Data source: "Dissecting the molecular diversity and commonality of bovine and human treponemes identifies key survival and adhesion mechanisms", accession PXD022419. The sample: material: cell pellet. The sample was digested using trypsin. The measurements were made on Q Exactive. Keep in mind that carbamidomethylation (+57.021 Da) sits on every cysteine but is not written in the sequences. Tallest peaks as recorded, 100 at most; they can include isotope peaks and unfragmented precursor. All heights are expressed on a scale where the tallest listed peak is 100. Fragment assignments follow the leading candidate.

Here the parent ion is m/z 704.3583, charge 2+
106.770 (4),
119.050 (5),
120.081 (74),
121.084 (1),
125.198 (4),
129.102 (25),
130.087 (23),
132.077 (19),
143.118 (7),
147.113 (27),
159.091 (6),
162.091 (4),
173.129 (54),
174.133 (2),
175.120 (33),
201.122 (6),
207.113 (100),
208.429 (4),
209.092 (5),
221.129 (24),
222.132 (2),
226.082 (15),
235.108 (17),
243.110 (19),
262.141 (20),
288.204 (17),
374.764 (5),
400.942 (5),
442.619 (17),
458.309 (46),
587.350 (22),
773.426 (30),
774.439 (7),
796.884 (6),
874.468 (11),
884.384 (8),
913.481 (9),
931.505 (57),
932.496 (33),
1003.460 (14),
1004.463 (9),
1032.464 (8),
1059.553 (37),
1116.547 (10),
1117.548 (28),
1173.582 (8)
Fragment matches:
175.120 y1+ +R
288.204 y2+ +I
458.309 y4+ +GI
587.350 y5+ +E
773.426 y6+ +W
874.468 y7+ +T
931.505 y8+ +G
1059.553 y9+ +Q
1173.582 y10+ +N
235.108 b2+ +SF
913.481 y8-H2O+
207.113 a2+
243.110 internal NQ
120.081 immonium F
159.091 immonium W
121.084 immonium F 13C
Top hit: SFNQGTWEGIIR (confidence 99%)
Formula: C63H94N18O19; Calculated mass: 1406.6943 Da; Mass error: +5.5 ppm; Intensity explained: 55%; Backbone bonds with an ion: 9 of 11; Protein match: ABC transporter substrate-binding protein PnrA-like domain-containing protein (HMPREF9195_00118, A0AA87THL6); Location: 51-62; Precursor neutral mass: 1406.702 Da; Order not fixed by the main ion series: S1-F2, G9-I10